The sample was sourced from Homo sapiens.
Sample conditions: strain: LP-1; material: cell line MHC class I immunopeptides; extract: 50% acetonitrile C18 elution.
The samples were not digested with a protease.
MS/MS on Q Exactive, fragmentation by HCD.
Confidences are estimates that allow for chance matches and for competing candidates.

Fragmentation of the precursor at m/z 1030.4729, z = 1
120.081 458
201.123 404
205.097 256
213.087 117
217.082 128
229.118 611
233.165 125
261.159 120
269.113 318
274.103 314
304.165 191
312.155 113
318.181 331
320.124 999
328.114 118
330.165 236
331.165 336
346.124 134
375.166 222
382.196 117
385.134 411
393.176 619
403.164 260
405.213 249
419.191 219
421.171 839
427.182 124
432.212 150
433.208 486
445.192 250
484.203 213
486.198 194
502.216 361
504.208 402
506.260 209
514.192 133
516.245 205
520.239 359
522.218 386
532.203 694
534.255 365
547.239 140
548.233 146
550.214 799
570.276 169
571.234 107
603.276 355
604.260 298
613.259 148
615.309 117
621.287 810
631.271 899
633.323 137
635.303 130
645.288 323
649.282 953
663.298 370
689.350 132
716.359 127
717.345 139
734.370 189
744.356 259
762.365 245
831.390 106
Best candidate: VETDGFISY
Certainty: firm, 99%
Formula: C47H67N9O17; Theoretical neutral mass: 1029.4655 Da; Explained intensity: 50%; Cleavages seen: 6 of 8; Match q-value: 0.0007; Organism: Homo sapiens; Observed mass: 1029.466 Da; Order taken from the database: V1-E2, S8-Y9
Fragment annotation:
* 269.113 = y2+ +SY
* 382.196 = y3+ +I
* 229.118 = b2+ +VE
* 330.165 = b3+ +T
* 445.192 = b4+ +D
* 502.216 = b5+ +G
* 649.282 = b6+ +F
* 762.365 = b7+ +I
* 427.182 = b4-H2O+
* 484.203 = b5-H2O+
* 631.271 = b6-H2O+
* 744.356 = b7-H2O+
* 831.390 = b8-H2O+
* 201.123 = a2+
* 621.287 = a6+
* 734.370 = a7+
* 274.103 = int. TDG
* 318.181 = int. GFI
* 320.124 = int. DGF
* 328.114 = int. ETD-H2O
* 346.124 = int. ETD
* 405.213 = int. GFIS
* 421.171 = int. TDGF
* 433.208 = int. DGFI
* 120.081 = immonium F